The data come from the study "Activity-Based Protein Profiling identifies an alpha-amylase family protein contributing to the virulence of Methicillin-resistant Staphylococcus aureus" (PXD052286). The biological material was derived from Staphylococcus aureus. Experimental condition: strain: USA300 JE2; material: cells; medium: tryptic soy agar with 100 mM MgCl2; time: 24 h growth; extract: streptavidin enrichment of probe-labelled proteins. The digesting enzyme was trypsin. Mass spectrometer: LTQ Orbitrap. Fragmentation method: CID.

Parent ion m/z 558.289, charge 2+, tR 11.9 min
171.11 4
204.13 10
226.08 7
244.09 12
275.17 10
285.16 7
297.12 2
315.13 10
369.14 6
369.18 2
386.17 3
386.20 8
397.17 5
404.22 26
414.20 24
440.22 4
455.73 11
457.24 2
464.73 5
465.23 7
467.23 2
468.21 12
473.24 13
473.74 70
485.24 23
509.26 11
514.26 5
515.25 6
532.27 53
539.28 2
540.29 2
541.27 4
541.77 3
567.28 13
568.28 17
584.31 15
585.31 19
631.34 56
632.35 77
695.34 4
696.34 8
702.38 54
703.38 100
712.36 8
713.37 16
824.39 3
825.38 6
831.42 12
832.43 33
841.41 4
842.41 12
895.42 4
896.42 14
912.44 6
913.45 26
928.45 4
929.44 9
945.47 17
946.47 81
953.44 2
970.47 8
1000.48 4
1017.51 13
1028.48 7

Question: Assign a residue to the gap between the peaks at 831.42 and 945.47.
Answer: Taking the difference yields 114.05, in agreement with asparagine (N), residue mass 114.04.

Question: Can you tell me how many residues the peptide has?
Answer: It contains 11 residues.

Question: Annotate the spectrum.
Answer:
171.11,b(2)
204.13,y(2)
226.08,int NE-18
244.09,int NE
275.17,y(3)
285.16,b(3)
297.12,int ANE-18
315.13,int ANE
386.17,int ANEA
386.20,y(4)-18
397.17,b(4)-17
404.22,y(4)
414.20,b(4)
457.24,a(5)
467.23,b(5)-18
468.21,b(5)-17
473.24,y(9)^2
485.24,b(5)
514.26,y(5)-18
515.25,y(5)-17
532.27,y(5)
567.28,b(6)-17
584.31,b(6)
631.34,y(6)
695.34,b(7)-17
702.38,y(7)
712.36,b(7)
824.39,b(8)-17
831.42,y(8)
841.41,b(8)
895.42,b(9)-17
912.44,b(9)
945.47,y(9)

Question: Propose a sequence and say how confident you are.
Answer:
  VANEAVQEAGK, secure

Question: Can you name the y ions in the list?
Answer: y2, y3, y4, y5, y6, y7, y8 and y9.

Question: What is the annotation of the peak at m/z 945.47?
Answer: The peak at m/z 945.47 belongs to y(9), i.e. the last 9 residues (NEAVQEAGK), charge 1+.

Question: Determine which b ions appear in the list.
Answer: b2, b3, b4, b5, b6, b7, b8 and b9.